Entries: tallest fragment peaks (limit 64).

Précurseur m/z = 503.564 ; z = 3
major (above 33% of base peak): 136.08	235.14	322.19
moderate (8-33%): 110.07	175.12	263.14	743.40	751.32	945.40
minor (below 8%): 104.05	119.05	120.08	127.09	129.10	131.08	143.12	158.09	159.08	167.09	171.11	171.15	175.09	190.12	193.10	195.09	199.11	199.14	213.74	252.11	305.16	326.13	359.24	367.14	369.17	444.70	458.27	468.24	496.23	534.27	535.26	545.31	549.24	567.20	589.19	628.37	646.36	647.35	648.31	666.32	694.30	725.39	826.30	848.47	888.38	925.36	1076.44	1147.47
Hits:
  YVVAMGHGC(cam)PDFR (99%)
Modified residues: carbamidomethylation on C9; Elemental formula: C66H97N19O18S2; Residues the ladder does not order: Y1-V2, P10-D11
Matched peaks: 104.05 imm. M | 110.07 imm. H | 120.08 imm. F | 136.08 imm. Y | 143.12 int VA-CO | 158.09 y1-NH3 | 167.09 int GH-CO | 171.11 int VA | 171.15 int VV-CO | 175.12 y1 | 195.09 int GH | 199.14 int VV | 235.14 a2 | 263.14 b2 | 305.16 y2-NH3 | 322.19 y2 | 326.13 int MGH | 444.70 y7++ | 534.27 y4 | 694.30 y5 | 751.32 y6 | 888.38 y7 | 945.40 y8 | 1076.44 y9 | 1147.47 y10
Probable co-eluting peptide: GGHDVTVVPTADALR/3 at m/z 503.27, with 252.11 b3 | 359.24 y3 | 367.14 b4 | 545.31 y5 | 646.36 y6 | 666.32 b7 | 743.40 y7

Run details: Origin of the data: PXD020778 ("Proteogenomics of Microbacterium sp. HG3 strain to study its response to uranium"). Sample origin: Microbacterium sp. Experimental condition: strain: HG3. Cleavage enzyme: trypsin. Instrument: Q Exactive HF.